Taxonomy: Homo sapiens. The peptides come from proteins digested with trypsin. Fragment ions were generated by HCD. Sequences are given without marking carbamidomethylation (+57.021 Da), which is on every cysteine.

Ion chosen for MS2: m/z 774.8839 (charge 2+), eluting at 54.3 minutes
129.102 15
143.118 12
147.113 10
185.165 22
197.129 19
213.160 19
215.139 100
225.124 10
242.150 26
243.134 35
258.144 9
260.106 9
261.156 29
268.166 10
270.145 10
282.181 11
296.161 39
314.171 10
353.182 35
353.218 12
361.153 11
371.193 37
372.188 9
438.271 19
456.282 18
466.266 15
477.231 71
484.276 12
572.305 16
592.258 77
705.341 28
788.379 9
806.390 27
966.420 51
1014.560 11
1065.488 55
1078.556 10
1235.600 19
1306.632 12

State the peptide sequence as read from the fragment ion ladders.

The precursor is at m/z 774.8839, its charge is 2+, and its neutral mass is 1547.753 Da.

Series: y; read from: C-terminus; start: water plus a proton (19.018):
y1 147.113: +128.095 = K
y2 261.156: +114.043 = N
y4 477.231: +216.075 = a gap consistent with D + T, or E + S
y5 592.258: +115.027 = perhaps D
y6 705.341: +113.083 = L/I
y7 806.390: +101.049 = T
y8 966.420: +160.030 = C(+57.02)
y9 1065.488: +99.068 = V
y11 1235.600: +170.112 = a gap consistent with A + V, or G + L/I
y12 1306.632: +71.032 = A
Subtracting the last y ion from MH+: 242.13 = a gap consistent with E + L/I, or K + N

b ladder, read from the N-terminal end, beginning with a proton (1.007):
b2 243.134: +242.127 = a gap consistent with E + L/I, or K + N
b3 314.171: +71.037 = A
b4 371.193: +57.022 = G
b5 484.276: +113.083 = L/I

Combined: (242.127 Da)AGLVCTL(115.027 Da)(216.075 Da)NK. These steps give only the mass of each gap. Read L as L or I.

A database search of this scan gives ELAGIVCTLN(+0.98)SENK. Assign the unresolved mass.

242.127: EL, 242.127 by calculation
115.027: N(+0.98), 115.027 by calculation
216.075: SE, 216.075 by calculation
The peptide's calculated mass is 1547.750 Da.

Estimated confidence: secure
Annotation: 147.113 y1; 261.156 y2; 477.231 y4; 592.258 y5; 705.341 y6; 806.390 y7; 966.420 y8; 1065.488 y9; 1235.600 y11; 1306.632 y12; 243.134 b2; 314.171 b3; 371.193 b4; 484.276 b5; 129.102 y1-H2O; 372.188 y3-H2O; 788.379 y7-H2O; 225.124 b2-H2O; 296.161 b3-H2O; 353.182 b4-H2O; 466.266 b5-H2O; 215.139 a2; 456.282 a5; 185.165 int IV-CO; 213.160 int IV; 242.150 int LAG; 260.106 int VC; 361.153 int VCT